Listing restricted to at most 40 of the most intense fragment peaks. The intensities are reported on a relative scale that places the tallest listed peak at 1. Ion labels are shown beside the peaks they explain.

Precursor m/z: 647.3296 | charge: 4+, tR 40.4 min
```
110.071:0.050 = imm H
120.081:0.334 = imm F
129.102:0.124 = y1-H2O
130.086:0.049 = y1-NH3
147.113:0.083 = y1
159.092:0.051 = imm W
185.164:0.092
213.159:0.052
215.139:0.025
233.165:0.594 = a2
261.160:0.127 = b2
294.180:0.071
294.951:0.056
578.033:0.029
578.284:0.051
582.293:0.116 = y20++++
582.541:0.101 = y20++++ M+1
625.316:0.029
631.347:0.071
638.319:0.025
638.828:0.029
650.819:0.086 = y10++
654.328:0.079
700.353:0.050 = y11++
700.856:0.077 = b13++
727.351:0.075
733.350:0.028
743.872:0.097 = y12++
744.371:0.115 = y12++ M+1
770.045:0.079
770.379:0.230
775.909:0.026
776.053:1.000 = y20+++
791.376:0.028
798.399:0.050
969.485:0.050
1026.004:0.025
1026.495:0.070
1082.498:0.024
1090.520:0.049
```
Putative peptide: FIPSRAGANWSVNFHRINENEK (probable)
Mods: none
Formula: C115H172N36O33
Intensity explained: 69%
Bond coverage: 6 of 21
Species: Homo sapiens
Measured neutral mass: 2585.289 Da

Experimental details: Material from Homo sapiens was analysed. Proteins were subjected to digestion with trypsin. MS2 fragmentation method: HCD.